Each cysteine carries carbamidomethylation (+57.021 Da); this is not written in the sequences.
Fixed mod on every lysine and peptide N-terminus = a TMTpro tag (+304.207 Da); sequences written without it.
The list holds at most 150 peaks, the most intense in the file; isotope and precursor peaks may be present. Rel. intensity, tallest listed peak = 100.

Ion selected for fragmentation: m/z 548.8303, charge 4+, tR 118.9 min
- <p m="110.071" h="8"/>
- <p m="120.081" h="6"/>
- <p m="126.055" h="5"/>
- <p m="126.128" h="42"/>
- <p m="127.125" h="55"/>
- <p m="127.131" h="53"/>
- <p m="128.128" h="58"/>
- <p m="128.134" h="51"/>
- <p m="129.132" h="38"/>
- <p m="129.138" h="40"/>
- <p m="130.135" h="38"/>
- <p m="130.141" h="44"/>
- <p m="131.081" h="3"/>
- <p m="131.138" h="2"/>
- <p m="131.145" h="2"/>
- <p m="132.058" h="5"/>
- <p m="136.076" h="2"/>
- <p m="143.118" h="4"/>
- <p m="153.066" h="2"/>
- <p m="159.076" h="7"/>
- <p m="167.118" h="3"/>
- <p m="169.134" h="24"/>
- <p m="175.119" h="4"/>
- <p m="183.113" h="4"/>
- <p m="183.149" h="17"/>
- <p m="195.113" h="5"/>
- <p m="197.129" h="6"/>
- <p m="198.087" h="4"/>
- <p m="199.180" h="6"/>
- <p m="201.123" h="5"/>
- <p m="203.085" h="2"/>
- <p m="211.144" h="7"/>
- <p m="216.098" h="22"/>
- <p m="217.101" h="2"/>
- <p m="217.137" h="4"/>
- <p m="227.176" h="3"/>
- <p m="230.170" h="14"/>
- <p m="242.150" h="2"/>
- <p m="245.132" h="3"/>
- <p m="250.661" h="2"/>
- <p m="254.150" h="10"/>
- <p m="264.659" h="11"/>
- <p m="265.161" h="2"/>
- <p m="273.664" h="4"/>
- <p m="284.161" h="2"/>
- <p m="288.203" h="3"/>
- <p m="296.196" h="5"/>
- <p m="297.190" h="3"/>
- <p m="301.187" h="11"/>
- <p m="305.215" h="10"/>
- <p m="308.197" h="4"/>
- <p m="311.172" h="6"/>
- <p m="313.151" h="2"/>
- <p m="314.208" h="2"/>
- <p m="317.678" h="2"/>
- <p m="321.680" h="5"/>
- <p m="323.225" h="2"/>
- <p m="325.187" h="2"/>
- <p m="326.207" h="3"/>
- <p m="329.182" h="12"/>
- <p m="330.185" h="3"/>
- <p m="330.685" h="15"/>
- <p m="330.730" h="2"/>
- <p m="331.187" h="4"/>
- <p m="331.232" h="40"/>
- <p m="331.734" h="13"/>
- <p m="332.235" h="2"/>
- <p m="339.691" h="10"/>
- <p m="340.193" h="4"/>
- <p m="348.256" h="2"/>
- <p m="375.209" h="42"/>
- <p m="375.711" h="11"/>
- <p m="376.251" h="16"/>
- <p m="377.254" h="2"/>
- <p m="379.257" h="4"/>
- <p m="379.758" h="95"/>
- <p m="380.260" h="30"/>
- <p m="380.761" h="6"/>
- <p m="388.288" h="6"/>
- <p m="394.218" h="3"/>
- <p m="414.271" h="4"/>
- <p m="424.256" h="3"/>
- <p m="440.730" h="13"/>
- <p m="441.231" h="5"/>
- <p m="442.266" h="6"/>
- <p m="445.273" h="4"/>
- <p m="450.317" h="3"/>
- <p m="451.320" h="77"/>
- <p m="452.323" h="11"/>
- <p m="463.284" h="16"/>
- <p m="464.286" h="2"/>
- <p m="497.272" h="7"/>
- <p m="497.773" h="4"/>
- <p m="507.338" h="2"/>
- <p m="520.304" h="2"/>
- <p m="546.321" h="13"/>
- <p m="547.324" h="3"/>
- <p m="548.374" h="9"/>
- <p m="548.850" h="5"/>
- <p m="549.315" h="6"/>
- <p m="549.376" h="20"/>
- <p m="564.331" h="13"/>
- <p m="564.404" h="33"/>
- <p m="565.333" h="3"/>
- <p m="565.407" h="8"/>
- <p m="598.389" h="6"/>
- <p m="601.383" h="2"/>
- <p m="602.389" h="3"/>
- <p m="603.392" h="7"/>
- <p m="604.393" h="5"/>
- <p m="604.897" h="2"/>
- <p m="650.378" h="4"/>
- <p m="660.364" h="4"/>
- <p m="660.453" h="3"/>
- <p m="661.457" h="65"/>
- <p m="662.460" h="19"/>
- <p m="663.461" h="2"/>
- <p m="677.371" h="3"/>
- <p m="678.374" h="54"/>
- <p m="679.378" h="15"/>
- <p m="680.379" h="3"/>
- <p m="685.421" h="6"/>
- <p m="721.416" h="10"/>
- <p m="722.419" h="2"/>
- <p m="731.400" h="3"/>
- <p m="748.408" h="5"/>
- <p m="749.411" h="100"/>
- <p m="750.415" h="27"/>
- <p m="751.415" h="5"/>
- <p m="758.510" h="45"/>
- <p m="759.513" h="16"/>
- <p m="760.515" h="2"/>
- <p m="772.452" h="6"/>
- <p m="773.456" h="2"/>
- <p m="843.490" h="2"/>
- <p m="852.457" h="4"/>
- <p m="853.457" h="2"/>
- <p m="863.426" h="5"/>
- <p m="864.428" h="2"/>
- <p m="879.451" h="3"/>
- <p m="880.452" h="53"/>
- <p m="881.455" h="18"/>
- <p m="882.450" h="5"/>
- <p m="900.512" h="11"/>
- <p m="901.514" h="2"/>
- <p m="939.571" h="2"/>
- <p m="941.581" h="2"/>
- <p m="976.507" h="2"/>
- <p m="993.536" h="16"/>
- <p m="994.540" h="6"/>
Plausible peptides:
1. ASTNAMLISAGLPPLK, 0.99
Molecular formula: C86[13C]14H172N20[15N]4O27S; Calculated mass: 2191.2896 Da; Error: +1.2 ppm; Intensity explained: 78%; Bonds covered: 11 of 15; Protein match: ATP-dependent RNA helicase DHX15 (DHX15, O43143); Residues: 63-78; Taxon: Homo sapiens; Precursor neutral mass: 2191.292 Da; Order not shown by the fragments: I8-L12
Explained peaks: b5 = 749.41, y4++ = 379.76, y1 = 451.32, y3 = 661.46, tag reporter = 128.13, tag reporter = 127.13, b4 = 678.37, b6 = 880.45, tag reporter = 127.13, tag reporter = 128.13, y4 = 758.51, tag reporter = 130.14, tag reporter = 126.13, y3++ = 331.23, tag reporter = 129.14, tag reporter = 130.14, tag reporter = 129.13, y2 = 564.40, y4++ 13C = 380.26, b5 13C = 750.42, TN internal = 216.10, y3 13C = 662.46, b6 13C = 881.46, LP-CO internal = 183.15, y4 13C = 759.51, b1 = 376.25, b7 = 993.54, b2 = 463.28, b4 13C = 679.38, b3 = 564.33, y3++ 13C = 331.73, b3-H2O = 546.32, ISAG internal = 329.18, y1 13C = 452.32, y15-NH3++ = 900.51, tag ion = 305.22, a5 = 721.42, y2 13C = 565.41, SA internal = 159.08, LP internal = 211.14, b7 13C = 994.54, y4++ 13C2 = 380.76, LI-CO internal = 199.18, b6-NH3 = 863.43, PP internal = 195.11, IS internal = 201.12, b5 13C2 = 751.42, LIS-H2O internal = 296.20, a6 = 852.46, TN-H2O internal = 198.09, b2-H2O = 445.27, b4-H2O = 660.36, LPP internal = 308.20, a4 = 650.38, IS-H2O internal = 183.11, ML-CO internal = 217.14, b3 13C = 565.33, b3-H2O 13C = 547.32, PP-CO internal = 167.12, ISAG internal 13C = 330.19, b5-H2O = 731.40, b4 13C2 = 680.38, LI internal = 227.18, SA-CO internal = 131.08, ML internal = 245.13, a1 = 348.26, tag reporter = 131.14, y4 13C2 = 760.52, AGL internal = 242.15, a5 13C = 722.42, LIS internal = 314.21, tag reporter = 131.15, y3++ 13C2 = 332.24, b1 13C = 377.25, b2 13C = 464.29, b6-NH3 13C = 864.43, TN internal 13C = 217.10, a6 13C = 853.46, y3 13C2 = 663.46, b7-NH3 = 976.51, AM internal = 203.09

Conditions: Sample source (organism): Homo sapiens. Digest: trypsin. Run on Orbitrap Exploris 480, fragmented with HCD.